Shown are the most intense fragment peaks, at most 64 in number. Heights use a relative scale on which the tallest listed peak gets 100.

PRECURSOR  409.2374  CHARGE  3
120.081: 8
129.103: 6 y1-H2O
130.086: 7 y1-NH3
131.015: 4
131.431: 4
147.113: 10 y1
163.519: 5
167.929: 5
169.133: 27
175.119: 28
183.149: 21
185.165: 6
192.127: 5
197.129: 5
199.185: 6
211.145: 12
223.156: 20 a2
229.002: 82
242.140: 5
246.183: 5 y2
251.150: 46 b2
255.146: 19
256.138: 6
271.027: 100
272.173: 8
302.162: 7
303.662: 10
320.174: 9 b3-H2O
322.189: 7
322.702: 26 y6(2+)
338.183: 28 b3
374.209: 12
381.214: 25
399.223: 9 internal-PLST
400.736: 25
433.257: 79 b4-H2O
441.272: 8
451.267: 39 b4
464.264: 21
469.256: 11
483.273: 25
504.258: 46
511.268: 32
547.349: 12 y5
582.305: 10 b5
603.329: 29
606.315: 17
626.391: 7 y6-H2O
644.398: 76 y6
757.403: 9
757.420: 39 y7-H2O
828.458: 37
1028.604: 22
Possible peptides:
1. HISLMPLSTVK 0.99
Modifications: none
Monoisotopic mass: 1224.6900 Da
Intensity explained: 38%
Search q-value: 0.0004
Observed mass: 1224.690 Da
Order taken from the database: H1-I2, L7-T9

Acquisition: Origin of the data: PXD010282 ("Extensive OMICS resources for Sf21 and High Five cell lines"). The study's record names Spodoptera frugiperda and Trichoplusia ni. Recorded for this sample: strain: High Five; material: cells; extract: tryptic peptides, high pH reversed-phase prefractionated; method: MaxQuant Andromeda peak list, HCD FTMS. The enzyme used for digestion was trypsin. Charge deconvolution was applied to those fragments whose charge was readable.